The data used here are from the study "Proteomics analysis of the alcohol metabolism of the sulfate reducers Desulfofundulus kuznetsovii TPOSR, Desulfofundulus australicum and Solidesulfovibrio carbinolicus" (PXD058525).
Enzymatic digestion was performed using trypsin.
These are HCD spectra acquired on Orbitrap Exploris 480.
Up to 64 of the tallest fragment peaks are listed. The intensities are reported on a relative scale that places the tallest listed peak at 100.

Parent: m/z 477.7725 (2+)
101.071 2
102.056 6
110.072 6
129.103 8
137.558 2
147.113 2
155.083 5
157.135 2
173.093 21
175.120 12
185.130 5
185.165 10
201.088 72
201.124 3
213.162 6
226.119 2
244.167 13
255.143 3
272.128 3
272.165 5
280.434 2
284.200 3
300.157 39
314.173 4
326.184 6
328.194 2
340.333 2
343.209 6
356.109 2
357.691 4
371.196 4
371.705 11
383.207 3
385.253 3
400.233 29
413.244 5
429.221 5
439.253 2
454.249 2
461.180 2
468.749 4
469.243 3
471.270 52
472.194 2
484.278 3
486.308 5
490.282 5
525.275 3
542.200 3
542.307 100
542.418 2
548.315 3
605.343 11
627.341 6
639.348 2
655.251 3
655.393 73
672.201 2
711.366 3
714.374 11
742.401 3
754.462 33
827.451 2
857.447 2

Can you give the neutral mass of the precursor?
The neutral mass is 953.530 Da, from (m/z − 1.00728) × 2.

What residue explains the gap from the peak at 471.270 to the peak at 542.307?
The gap equals 71.037 and corresponds to alanine (A), which has a residue mass of 71.037.

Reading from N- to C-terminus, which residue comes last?
It is arginine (R).

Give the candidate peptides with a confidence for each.
1. AEVLAAGPAR (confidence 90%)

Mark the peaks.
102.06 -> immonium E, 155.08 -> internal GP, 157.14 -> internal LA-CO, 173.09 -> a2+, 175.12 -> y1+, 185.13 -> internal LA, 185.17 -> internal VL-CO, 201.09 -> b2+, 213.16 -> internal VL, 226.12 -> internal AGP, 272.17 -> a3+, 284.20 -> internal VLA, 300.16 -> b3+, 326.18 -> y3-NH3+, 343.21 -> y3+, 383.21 -> y4-NH3+, 400.23 -> y4+, 413.24 -> b4+, 471.27 -> y5+, 484.28 -> b5+, 525.28 -> y6-NH3+, 542.31 -> y6+, 655.39 -> y7+, 754.46 -> y8+

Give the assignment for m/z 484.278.
The peak at m/z 484.278 is b5+: the first 5 residues (AEVLA), charge 1+.

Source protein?
Peptidase M16 (C3Y92_01585, A0A4P6HFW0, Solidesulfovibrio carbinolicus), residues 919 to 928.